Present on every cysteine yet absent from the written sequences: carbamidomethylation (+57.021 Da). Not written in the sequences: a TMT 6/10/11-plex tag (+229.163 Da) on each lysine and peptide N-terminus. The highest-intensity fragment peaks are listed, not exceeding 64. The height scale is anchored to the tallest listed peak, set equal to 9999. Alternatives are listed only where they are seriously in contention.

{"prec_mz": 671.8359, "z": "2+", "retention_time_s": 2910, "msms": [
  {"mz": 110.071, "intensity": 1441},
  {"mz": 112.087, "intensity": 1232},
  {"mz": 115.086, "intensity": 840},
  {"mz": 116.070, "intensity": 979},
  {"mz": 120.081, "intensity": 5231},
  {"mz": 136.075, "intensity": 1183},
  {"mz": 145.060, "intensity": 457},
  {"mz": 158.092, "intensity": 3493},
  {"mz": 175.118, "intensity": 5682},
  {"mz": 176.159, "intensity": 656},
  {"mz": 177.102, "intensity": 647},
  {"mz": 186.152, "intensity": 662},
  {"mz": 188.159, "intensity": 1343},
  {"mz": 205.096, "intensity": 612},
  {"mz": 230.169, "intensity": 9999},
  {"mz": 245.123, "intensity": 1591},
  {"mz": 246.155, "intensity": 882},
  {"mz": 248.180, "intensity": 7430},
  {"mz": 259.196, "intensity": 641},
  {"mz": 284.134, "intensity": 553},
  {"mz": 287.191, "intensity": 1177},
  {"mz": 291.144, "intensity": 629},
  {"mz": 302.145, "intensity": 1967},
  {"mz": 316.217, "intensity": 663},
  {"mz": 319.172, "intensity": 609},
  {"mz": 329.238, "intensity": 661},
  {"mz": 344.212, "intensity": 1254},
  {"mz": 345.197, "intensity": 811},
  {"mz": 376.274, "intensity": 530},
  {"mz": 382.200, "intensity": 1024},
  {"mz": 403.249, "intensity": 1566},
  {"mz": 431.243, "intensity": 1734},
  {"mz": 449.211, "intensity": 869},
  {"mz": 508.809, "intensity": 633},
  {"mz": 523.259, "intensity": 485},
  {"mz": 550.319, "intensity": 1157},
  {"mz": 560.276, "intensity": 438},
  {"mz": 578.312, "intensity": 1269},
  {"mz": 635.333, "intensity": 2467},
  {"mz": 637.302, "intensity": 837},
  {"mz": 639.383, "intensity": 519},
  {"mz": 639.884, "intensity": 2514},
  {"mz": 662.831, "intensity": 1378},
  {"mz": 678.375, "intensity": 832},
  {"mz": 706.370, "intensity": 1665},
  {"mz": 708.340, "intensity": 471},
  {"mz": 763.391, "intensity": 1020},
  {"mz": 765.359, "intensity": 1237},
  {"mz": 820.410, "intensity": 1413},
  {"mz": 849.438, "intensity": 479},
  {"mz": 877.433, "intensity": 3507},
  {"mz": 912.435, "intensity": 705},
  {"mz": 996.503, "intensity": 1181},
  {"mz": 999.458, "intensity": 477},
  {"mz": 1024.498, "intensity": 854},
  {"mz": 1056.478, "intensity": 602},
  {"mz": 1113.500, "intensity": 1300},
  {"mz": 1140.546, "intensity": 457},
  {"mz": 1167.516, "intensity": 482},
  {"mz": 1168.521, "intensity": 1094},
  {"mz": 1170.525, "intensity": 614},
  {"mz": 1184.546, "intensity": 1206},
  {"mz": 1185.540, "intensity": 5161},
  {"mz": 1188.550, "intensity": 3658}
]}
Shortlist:
1) GGSFGAGGGFGSR (99%)
Chemical formula: C55[13C]4H88N17[15N]O18
Mass error: -4.2 ppm
Share of listed intensity explained: 62%
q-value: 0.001
Protein match: Keratin, type II cytoskeletal 1 (KRT1, P04264)
Position in protein: 53-65
Observed mass: 1341.657 Da
What each peak is:
- 112.087: R-NH3 immonium
- 120.081: F immonium
- 145.060: int(GS)
- 158.092: y1-NH3
- 175.118: y1
- 177.102: int(FG-CO)
- 205.096: int(FG)
- 230.169: cleaved tag
- 245.123: y2-NH3
- 259.196: a1
- 287.191: b1
- 302.145: y3-NH3
- 316.217: a2
- 319.172: y3
- 344.212: b2
- 403.249: a3
- 431.243: b3
- 449.211: y4-NH3
- 523.259: y5
- 550.319: a4
- 578.312: b4
- 635.333: b5
- 637.302: y7
- 662.831: prec-H2O^2
- 678.375: a6
- 706.370: b6
- 708.340: y8
- 763.391: b7
- 765.359: y9
- 820.410: b8
- 849.438: a9
- 877.433: b9
- 912.435: y10
- 996.503: a10
- 999.458: y11
- 1024.498: b10
- 1056.478: y12

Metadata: Sample source (organism): Mus musculus. Conditions of this sample: material: CD4+ T cell blasts; extract: streptavidin affinity purification; mixed: p110δ-AviTag vs control pull-down, unstimulated vs TCR-stimulated. Peptides were generated by digestion with trypsin. Spectra were acquired by HCD fragmentation; the instrument was Q Exactive Plus.